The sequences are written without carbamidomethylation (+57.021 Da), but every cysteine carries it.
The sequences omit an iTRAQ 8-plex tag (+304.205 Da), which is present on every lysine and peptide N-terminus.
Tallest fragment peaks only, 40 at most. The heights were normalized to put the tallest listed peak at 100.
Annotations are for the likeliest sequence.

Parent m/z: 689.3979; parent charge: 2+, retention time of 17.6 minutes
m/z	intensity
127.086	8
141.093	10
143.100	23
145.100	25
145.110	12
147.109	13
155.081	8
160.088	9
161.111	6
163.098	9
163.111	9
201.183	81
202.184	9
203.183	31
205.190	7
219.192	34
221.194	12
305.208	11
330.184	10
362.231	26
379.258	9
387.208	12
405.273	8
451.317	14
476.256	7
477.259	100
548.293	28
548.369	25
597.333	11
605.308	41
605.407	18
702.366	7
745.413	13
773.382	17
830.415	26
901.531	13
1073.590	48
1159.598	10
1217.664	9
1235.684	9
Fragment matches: b2 at 477.259 | b4 at 605.308 | b3 at 548.293 | b1 at 362.231 | b7 at 830.415 | y2 at 548.369 | y1 at 451.317 | y7 at 901.531 | tag ion at 305.208 | b5 at 702.366
Matches:
- GDAGPAGPK | 99%
Calculated monoisotopic mass: 1376.7873 Da; Explained intensity: 37%; Bonds covered: 7 of 8; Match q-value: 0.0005; Species: Homo sapiens; Precursor neutral mass: 1376.781 Da

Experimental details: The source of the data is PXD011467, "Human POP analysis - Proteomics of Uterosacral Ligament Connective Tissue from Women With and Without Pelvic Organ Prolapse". Sample from Homo sapiens. Sample conditions: material: uterosacral ligament connective tissue. Digestion protease: trypsin. Spectra from Q Exactive.